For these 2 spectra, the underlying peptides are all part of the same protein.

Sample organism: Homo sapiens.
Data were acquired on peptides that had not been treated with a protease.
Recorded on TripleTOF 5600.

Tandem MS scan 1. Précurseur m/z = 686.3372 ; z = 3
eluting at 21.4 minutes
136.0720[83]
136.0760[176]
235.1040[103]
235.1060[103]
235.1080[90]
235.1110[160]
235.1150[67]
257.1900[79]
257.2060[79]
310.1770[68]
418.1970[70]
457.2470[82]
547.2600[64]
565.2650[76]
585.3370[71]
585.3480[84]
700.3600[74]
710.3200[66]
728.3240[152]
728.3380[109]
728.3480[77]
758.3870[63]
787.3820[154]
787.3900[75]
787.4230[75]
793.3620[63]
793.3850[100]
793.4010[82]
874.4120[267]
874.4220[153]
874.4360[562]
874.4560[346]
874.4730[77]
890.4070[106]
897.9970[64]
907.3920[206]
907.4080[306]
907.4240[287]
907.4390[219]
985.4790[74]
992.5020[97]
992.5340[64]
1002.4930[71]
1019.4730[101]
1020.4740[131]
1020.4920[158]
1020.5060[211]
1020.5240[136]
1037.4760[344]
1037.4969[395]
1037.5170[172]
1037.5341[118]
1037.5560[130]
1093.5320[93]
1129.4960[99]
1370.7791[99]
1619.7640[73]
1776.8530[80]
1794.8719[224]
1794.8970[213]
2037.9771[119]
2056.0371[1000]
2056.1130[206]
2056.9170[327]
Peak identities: y2 +YK 310.18, y3 +F 457.25, y4 +K 585.34, y5 +D 700.36, y6 +S 787.39, y7 +S 874.44, y8 +Y 1037.50, y15 1794.90, b5 565.27, b7 +LD 793.36, b8 +N 907.41, b9 +I 1020.51, b15^2 874.41, y8-18 1019.47, y8-17 1020.47, y15-18 1776.85, b5-18 547.26, b9-18 1002.49, b13-17^2 728.32, a2 235.11, a9 992.50, internal SSDK 418.20, immonium Y 136.08
Suggested sequence: DFSSKLDNIYSSDKFYK (very high)

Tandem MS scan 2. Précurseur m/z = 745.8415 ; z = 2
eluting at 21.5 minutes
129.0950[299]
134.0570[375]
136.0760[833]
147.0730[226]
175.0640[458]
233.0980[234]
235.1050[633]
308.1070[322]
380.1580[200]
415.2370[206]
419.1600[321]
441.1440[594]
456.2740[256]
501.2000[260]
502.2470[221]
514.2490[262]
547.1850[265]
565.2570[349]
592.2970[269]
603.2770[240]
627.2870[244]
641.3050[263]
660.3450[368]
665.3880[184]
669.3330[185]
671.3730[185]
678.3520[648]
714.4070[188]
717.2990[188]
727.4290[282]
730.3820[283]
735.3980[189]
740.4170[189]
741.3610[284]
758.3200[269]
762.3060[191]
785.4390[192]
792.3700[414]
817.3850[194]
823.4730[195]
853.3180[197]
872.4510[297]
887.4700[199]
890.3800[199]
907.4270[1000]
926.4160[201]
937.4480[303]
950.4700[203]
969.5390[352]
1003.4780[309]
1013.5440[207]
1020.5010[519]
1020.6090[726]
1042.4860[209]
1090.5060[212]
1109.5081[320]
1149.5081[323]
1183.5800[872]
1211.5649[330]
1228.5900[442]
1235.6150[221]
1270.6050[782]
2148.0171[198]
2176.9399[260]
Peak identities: y3 +SSD 308.11, y8 926.42, y11 +SSK 1228.59, b5 565.26, b6 +L 678.35, b8 +DN 907.43, b9 +I 1020.50, b10 +Y 1183.58, b10^2 592.30, b11 +S 1270.61, y11-17 1211.56, b4-18 419.16, b6-18 660.35, b8-17 890.38, b9-17 1003.48, b9-17^2 502.25, b11-17^2 627.29, a2 235.11, immonium Y 136.08
Suggested sequence: DFSSKLDNIYSSD (very high)

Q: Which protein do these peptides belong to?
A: Apolipoprotein B-100 (APOB, P04114).